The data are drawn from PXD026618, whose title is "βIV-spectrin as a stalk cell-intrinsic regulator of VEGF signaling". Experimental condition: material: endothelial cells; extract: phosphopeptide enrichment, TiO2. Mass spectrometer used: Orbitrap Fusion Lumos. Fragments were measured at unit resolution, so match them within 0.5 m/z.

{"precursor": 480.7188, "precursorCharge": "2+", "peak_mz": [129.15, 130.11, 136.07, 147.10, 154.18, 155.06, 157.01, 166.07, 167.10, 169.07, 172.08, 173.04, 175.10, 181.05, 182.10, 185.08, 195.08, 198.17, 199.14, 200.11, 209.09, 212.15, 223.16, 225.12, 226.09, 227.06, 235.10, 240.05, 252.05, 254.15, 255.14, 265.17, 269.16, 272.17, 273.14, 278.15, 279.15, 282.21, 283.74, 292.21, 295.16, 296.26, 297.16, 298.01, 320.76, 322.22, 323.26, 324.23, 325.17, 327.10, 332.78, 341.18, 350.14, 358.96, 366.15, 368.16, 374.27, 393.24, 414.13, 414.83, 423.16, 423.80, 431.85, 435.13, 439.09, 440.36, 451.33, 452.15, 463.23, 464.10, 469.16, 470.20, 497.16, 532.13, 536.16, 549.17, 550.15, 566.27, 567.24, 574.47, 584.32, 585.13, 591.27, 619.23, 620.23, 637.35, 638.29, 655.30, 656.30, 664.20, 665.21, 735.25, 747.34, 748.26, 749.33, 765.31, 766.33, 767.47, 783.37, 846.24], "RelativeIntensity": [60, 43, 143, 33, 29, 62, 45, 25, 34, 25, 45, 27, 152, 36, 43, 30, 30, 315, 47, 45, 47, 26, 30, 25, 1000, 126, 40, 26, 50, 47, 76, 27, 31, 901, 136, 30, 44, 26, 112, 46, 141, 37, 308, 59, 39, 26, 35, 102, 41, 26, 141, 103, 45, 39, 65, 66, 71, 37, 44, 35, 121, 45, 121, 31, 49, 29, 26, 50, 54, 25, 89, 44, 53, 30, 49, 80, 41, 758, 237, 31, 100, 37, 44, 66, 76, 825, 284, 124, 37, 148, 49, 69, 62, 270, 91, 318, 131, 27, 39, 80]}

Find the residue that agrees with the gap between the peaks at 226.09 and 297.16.
Here the gap is 71.07, a match for alanine (A) with its residue mass of 71.04.

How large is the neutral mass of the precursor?
M = (m/z − 1.00728) × 2 = 959.423 Da.

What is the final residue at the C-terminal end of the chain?
That is arginine (R).

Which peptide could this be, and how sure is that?
APGAPQS(+79.97)PR (highly likely)

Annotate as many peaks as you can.
226.09 b3; 272.17 y2; 637.35 y6-H3PO4; 566.27 y5-H3PO4; 198.17 a3; 297.16 b4; 638.29 y6-H3PO4 M+1; 567.24 y4; 175.10 y1; 664.20 y5; 332.78 y5++; 431.85 p-H3PO4++; 283.74 y5-H3PO4++; 341.18 y3-H3PO4; 469.16 y4-H3PO4; 549.17 y4-H2O; 255.14 y2-NH3; 735.25 y6; 665.21 y5 M+1; 439.09 y3; 254.15 y2-H2O; 279.15 b4-H2O; 591.27 b7-H3PO4; 169.07 b2